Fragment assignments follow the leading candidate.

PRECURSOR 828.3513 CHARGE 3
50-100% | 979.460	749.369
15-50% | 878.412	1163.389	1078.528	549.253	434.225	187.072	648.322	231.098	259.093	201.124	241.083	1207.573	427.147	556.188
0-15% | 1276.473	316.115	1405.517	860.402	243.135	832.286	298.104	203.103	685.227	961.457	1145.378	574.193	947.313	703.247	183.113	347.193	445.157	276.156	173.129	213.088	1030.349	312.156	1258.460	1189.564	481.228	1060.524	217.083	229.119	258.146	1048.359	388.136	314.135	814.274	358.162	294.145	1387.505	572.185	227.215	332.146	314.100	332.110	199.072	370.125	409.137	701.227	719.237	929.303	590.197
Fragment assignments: 276.156: y2, 347.193: y3, 434.225: y4, 549.253: y5, 648.322: y6, 749.369: y7, 878.412: y8, 979.460: y9, 1078.528: y10, 1207.573: y11, 259.093: b2, 316.115: b3, 445.157: b4, 703.247: b6, 832.286: b7, 947.313: b8, 1048.359: b9, 1163.389: b10, 1276.473: b11, 1405.517: b12, 258.146: y2-18, 860.402: y8-18, 961.457: y9-18, 481.228: y9-18^2+, 1060.524: y10-18, 1189.564: y11-18, 241.083: b2-18, 298.104: b3-18, 427.147: b4-18, 556.188: b5-18, 685.227: b6-18, 814.274: b7-18, 929.303: b8-18, 1030.349: b9-18, 1145.378: b10-18, 1258.460: b11-18, 1387.505: b12-18, 231.098: a2, 173.129: internal VT-28, 183.113: internal VT-18, 187.072: internal EG, 199.072: internal DT-18, 201.124: internal VT, 217.083: internal DT, 229.119: internal DL, 243.135: internal LE, 314.100: internal DTD-18, 314.135: internal TET-18, 332.110: internal DTD, 332.146: internal TET, 358.162: internal DLE, 370.125: internal EEE-18, 388.136: internal EEE
Likeliest peptide: EEGEEEEDTDLEVTETVDSAEK
Conf.: 0.99
PTMs: none
Molecular formula: C99H155N23O51
Calculated mass: 2482.0242 Da
Precursor mass error: +3.2 ppm
Backbone bonds with an ion: 18 of 21
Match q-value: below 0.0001
Species: Danio rerio
Observed mass: 2482.032 Da

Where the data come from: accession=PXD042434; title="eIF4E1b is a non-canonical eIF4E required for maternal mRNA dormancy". Material from Danio rerio was analysed. The digest was prepared with trypsin. Fragmented by HCD.